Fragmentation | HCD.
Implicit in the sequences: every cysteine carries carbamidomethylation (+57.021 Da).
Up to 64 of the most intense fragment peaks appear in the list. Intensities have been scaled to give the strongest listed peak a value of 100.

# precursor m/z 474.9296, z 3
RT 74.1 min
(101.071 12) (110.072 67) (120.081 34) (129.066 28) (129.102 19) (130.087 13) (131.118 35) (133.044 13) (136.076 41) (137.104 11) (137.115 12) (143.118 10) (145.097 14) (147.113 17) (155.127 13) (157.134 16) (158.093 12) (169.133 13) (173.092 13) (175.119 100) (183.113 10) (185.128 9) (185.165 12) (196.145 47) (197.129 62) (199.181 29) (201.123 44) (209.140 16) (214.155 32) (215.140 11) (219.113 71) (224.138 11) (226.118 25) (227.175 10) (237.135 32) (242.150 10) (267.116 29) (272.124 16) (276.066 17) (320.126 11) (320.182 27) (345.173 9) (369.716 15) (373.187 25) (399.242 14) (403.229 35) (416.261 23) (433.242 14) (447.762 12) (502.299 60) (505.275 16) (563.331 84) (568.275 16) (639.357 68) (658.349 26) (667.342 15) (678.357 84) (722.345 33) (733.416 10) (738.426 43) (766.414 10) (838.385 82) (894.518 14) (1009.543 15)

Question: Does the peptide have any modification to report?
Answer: Yes, this peptide carries deamidation on N5.

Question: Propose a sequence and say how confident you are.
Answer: QIATN[+0.9840]GVVHVIDR - 99%

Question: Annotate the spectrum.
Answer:
  175.119 y1+
  403.229 y3+
  502.299 y4+
  639.357 y5+
  320.182 y5++
  738.426 y6+
  369.716 y6++
  894.518 y8+
  447.762 y8++
  1009.543 y9+
  505.275 y9++
  242.150 b2+
  158.093 y1-NH3+
  224.138 b2-H2O+
  568.275 b6-H2O+
  667.342 b7-H2O+
  766.414 b8-H2O+
  101.071 a1+
  214.155 a2+
  272.124 N[+0.9840]GV internal
  110.072 imm(H)

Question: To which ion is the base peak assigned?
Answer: m/z 175.119 corresponds to y1+, i.e. the last residue (R), charge 1+.

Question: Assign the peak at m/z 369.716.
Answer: The m/z 369.716 peak is y6++, meaning the last 6 residues (VHVIDR), charge 2+.

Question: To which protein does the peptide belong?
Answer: Periostin (POSTN, Q15063), residues 216 to 228.

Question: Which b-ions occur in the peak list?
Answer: b2.